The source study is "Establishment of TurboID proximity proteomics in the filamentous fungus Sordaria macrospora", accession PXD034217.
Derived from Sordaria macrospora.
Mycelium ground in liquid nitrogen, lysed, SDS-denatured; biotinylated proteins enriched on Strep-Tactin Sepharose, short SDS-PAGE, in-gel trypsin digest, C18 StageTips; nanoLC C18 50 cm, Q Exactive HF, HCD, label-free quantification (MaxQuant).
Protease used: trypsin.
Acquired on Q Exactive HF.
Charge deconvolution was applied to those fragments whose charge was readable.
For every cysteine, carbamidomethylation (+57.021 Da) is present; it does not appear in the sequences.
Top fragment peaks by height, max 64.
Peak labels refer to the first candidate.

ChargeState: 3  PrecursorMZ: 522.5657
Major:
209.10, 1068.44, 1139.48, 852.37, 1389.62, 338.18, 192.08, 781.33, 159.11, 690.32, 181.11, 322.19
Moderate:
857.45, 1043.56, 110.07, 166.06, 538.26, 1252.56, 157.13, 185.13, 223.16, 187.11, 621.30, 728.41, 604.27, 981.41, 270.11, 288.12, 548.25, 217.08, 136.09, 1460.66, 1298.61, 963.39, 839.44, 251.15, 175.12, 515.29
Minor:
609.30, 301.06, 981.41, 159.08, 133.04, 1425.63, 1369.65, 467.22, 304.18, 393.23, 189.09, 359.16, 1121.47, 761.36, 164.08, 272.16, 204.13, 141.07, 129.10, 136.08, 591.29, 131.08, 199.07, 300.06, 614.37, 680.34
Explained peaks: none
Proposed sequence: unidentified
Precursor neutral mass: 1564.675 Da